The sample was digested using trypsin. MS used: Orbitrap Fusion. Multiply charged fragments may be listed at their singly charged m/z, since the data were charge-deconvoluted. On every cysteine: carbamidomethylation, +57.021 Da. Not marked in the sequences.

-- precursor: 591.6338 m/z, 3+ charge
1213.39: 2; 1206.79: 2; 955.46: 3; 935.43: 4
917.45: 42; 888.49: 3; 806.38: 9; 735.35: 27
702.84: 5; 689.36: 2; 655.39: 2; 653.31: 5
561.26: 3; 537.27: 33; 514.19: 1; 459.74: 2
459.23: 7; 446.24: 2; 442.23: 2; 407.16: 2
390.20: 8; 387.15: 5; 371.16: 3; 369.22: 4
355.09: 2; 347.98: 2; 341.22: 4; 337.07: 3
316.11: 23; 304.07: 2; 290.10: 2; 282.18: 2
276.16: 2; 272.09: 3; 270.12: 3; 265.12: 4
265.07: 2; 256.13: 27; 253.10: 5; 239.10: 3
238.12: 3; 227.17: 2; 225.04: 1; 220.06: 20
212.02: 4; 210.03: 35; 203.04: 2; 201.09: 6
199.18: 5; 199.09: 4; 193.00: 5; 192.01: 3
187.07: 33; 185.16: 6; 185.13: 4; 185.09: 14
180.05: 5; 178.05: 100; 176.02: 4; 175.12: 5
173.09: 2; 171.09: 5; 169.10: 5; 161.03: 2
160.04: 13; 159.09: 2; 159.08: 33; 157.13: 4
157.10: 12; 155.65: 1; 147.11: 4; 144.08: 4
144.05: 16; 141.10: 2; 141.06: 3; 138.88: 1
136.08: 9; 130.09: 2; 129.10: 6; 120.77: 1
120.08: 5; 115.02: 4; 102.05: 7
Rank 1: SPAIVSDSVPMKDAAER
Confidence: 0.99
Close rivals: none
Chemical formula: C74H125N21O27S; Calculated monoisotopic mass: 1771.8774 Da; Mass error: +1.2 ppm; Intensity explained: 21%; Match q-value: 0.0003; Precursor neutral mass: 1771.880 Da; Order not fixed by the main ion series: S1-P2, S6-V9, P10-M11, A14-E16
Annotated peaks: Imm-E (102.05); a2 (157.10); y1 (175.12); b2 (185.09); b3-H2O (238.12); b3 (256.13); a4 (341.22); b4 (369.22); y4 (446.24); y8^2 (459.23); y5 (561.26); y12^2 (653.31); y6 (689.36); y13^2 (702.84); y8 (917.45)